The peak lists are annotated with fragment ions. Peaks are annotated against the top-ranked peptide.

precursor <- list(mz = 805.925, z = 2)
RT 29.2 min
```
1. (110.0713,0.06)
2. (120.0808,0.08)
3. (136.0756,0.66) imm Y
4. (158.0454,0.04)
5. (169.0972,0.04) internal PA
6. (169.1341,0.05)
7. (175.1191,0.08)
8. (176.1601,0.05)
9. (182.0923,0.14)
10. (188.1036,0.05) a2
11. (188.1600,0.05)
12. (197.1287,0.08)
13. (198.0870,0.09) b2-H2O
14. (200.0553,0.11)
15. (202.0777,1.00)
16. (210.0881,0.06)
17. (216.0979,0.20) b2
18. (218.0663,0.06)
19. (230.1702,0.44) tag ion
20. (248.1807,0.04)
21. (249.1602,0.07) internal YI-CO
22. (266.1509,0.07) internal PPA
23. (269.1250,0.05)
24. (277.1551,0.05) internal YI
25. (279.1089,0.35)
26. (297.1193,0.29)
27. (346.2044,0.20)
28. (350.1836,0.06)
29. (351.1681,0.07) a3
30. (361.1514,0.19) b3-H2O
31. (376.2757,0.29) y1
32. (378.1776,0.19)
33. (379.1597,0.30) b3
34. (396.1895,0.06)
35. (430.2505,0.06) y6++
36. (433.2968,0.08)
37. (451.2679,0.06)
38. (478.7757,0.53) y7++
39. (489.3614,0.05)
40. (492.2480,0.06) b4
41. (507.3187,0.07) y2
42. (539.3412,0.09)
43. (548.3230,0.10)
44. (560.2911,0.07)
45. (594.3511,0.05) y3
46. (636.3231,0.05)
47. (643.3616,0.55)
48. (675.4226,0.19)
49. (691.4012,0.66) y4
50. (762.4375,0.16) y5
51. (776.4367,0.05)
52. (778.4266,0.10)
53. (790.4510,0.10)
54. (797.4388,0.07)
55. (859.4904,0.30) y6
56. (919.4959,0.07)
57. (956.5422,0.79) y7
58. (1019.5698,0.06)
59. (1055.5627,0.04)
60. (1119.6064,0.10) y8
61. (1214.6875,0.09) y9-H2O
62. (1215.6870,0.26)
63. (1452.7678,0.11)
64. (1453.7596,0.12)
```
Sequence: NTYIYPPAPSMK(+229.16)
Posterior probability: 99%
Modifications: a TMT 6/10/11-plex tag on K12
Formula: C72[13C]4H116N15[15N]O20S
Monoisotopic mass: 1609.8377 Da
Bond coverage: 10 of 11
Neutral mass: 1609.835 Da

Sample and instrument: The sample was sourced from Chryseobacterium sp. P567. The sample: strain: WX1; material: cells; time: 24 h; medium: doxycycline degradation medium. The protein sample was treated with trypsin for digestion. Instrument used: Orbitrap Exploris 480. Fragmentation used: HCD.